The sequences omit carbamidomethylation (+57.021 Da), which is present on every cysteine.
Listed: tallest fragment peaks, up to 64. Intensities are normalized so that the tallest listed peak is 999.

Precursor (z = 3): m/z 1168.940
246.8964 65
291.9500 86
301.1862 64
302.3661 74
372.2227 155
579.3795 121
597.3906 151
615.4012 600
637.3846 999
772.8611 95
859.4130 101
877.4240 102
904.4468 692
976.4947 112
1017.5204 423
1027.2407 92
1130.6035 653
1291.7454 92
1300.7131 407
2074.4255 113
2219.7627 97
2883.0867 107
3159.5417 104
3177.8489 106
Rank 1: VFDEVSSLVSSNGLNMLINNAGILLPYEVDGPK
Reliability: 0.60
Alternatives: none in contention
Identified fragments:
ion	m/z
y3+ +GPK	301.1862
y9+	1017.5204
y10+ +L	1130.6035
y12+ +GI	1300.7131
b8+	877.4240
b9+ +V	976.4947
b8-H2O+	859.4130

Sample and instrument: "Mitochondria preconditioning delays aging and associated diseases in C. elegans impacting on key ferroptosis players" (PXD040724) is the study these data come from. The sample under study is from Caenorhabditis elegans. The sample: material: whole worms; extract: tryptic digest of worm lysate. Proteins were proteolysed with trypsin. What were the spectra measured on? Q Exactive.